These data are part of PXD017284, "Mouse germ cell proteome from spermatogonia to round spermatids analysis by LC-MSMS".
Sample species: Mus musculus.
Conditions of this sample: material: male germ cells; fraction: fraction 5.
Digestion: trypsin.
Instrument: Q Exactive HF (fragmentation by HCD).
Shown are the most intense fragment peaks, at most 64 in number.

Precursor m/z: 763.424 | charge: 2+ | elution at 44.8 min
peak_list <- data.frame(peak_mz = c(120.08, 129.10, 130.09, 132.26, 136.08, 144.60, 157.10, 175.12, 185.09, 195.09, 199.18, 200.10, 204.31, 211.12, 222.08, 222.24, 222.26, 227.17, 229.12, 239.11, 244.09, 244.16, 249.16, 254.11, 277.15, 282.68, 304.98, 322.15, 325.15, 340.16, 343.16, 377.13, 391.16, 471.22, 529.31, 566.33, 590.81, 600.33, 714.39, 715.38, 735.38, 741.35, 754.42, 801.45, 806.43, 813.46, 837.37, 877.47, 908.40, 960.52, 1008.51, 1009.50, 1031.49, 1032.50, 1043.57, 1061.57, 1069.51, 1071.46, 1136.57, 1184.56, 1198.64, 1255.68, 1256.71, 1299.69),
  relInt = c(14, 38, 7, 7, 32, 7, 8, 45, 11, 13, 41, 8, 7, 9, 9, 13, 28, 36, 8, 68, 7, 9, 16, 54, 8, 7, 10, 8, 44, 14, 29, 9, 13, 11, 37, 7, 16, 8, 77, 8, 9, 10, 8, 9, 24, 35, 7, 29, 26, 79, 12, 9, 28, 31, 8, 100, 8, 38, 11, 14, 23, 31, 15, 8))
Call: LLTHTFVGQPGLSR
ID confidence: confident
Monoisotopic mass: 1524.8413 Da | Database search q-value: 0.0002 | Order not fixed by the main ion series: G8-Q9, P10-S13
Fragment matches: 120.08 (imm F); 175.12 (y1); 199.18 (a2); 227.17 (b2); 322.15 (THT-H2O internal); 340.16 (THT internal); 529.31 (y5); 566.33 (b5); 590.81 (y11-H2O^2); 714.39 (y7); 754.42 (precursor-H2O^2); 813.46 (y8); 960.52 (y9); 1043.57 (y10-H2O); 1061.57 (y10); 1198.64 (y11); 1299.69 (y12)